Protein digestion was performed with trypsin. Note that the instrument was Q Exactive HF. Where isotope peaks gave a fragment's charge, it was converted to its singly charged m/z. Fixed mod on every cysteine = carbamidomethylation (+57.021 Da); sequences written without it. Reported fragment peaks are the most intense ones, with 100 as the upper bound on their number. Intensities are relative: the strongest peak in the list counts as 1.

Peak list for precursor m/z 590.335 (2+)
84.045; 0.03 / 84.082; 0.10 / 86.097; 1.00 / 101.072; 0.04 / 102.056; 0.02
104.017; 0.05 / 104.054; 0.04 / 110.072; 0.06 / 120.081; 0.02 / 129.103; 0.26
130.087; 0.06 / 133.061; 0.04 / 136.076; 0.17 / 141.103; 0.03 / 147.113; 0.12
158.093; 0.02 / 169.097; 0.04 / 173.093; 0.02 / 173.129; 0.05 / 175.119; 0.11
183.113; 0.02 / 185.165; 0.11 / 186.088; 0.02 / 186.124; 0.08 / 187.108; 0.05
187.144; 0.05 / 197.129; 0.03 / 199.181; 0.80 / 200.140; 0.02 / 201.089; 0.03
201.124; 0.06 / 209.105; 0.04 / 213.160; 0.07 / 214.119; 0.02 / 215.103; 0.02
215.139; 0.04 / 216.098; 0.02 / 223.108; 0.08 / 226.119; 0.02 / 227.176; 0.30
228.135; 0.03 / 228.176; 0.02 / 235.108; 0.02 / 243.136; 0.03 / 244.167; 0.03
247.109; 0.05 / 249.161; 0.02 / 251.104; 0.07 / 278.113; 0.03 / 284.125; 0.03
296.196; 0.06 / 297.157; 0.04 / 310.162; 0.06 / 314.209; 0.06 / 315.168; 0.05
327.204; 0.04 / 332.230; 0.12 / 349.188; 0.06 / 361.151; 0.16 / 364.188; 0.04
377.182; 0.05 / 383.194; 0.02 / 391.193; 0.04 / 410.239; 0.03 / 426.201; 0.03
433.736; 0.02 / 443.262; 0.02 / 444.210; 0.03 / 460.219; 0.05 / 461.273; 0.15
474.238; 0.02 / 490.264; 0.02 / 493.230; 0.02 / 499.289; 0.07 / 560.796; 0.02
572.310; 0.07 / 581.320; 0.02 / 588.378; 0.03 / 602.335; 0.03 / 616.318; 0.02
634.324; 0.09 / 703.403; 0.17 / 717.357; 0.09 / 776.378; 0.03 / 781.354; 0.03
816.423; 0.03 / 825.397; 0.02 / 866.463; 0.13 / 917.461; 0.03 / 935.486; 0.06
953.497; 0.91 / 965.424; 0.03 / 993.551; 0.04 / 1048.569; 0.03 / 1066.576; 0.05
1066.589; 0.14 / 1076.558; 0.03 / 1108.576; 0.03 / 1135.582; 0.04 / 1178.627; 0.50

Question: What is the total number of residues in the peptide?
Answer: Residue count: 10.

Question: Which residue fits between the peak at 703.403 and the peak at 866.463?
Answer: Here the gap is 163.060, a match for tyrosine (Y) with its residue mass of 163.063.

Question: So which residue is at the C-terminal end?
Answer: K (lysine).

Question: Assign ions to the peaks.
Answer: 147.113 -> y1 +K; 332.230 -> y3 +GK; 461.273 -> y4 +E; 703.403 -> y6 +IE; 866.463 -> y7 +Y; 433.736 -> y7^2+; 953.497 -> y8 +S; 1066.576 -> y9 +L; 227.176 -> b2 +IL; 314.209 -> b3 +S; 129.103 -> y1-H2O; 130.087 -> y1-NH3; 443.262 -> y4-H2O; 572.310 -> y5-H2O; 935.486 -> y8-H2O; 1048.569 -> y9-H2O; 296.196 -> b3-H2O; 199.181 -> a2; 173.129 -> int(LS-CO); 183.113 -> int(LS-H2O); 186.124 -> int(GK); 201.124 -> int(LS); 215.139 -> int(IE-CO); 223.108 -> int(SY-CO); 243.136 -> int(IE); 251.104 -> int(SY); 297.157 -> int(EGK-H2O); 315.168 -> int(EGK); 364.188 -> int(LSY); 444.210 -> int(EEGK); 493.230 -> int(SYIE); 84.045 -> immonium E-H2O; 84.082 -> immonium K-NH3; 86.097 -> immonium L/I; 102.056 -> immonium E; 136.076 -> immonium Y

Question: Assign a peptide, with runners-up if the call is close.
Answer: ILSYIEEGKK (prob. 0.99)

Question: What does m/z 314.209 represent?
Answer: The annotation at m/z 314.209 is b3, which stands for the first 3 residues (ILS), charge 1+.